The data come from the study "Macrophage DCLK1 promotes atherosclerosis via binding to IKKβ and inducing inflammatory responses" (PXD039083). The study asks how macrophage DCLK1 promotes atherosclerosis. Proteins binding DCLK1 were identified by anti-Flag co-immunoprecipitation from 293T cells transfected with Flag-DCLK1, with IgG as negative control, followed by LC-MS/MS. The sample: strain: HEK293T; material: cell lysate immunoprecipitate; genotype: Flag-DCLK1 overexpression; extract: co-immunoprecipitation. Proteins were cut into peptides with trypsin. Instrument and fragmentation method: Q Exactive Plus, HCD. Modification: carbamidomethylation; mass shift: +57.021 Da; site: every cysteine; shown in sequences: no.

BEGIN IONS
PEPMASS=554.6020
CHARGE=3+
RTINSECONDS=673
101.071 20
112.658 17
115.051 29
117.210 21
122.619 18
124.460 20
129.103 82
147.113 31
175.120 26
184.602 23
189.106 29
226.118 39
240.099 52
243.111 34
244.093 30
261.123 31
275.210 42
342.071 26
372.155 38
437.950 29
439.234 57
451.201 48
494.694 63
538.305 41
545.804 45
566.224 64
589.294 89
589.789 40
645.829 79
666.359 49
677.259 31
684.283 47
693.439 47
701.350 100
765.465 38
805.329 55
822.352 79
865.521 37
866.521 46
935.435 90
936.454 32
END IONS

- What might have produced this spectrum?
  GGEQINKIQQDSGCK (0.99)

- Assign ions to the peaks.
  701.350 = y12-NH3^2+; 935.435 = y8; 589.294 = y10^2+; 129.103 = y1-H2O; 822.352 = y7; 645.829 = y11^2+; 566.224 = y5; 805.329 = y7-NH3; 451.201 = y4; 372.155 = b4; 147.113 = y1; 677.259 = y6-NH3; 244.093 = b3; 115.051 = b2; 101.071 = imm(Q)

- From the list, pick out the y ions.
  y1, y4, y5, y7, y8, y10 and y11.

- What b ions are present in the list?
  b2, b3 and b4.

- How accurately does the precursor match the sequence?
  The m/z calculates to 554.6019, so the error is +0.2 ppm.

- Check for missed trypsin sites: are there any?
  The chain stayed uncut after K7, which makes 1.